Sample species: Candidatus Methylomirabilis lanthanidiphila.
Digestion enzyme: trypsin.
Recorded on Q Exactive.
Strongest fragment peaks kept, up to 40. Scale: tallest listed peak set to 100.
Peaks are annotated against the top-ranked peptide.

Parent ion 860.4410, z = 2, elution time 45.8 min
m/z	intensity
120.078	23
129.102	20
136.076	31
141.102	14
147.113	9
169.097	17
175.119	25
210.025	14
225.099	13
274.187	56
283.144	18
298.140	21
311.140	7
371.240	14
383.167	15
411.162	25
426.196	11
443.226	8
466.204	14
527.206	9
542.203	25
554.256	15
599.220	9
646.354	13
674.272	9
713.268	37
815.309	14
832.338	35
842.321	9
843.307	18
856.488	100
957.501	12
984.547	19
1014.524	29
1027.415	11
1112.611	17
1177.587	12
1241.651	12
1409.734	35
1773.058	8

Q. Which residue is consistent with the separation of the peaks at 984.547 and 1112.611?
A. The separation is 128.064, consistent with glutamine (Q) at residue mass 128.059.

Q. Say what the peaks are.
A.
  175.119 y1+
  274.187 y2+
  646.354 y6+
  856.488 y8+
  984.547 y9+
  1112.611 y10+
  1241.651 y11+
  1409.734 y13+
  311.140 b2+
  283.144 a2+
  141.102 internal PA-CO
  169.097 internal PA
  298.140 internal PAE
  426.196 internal PAEQ
  554.256 internal PAEQQ
  136.076 imm. Y

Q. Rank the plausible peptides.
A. FYPAEQQPIGTVDVR (very strong)

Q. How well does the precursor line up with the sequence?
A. Using the theoretical m/z of 860.4387, one obtains an error of +2.7 ppm.

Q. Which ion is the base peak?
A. The ion y8+ gives the peak at m/z 856.488; it corresponds to the last 8 residues (PIGTVDVR), charge 1+.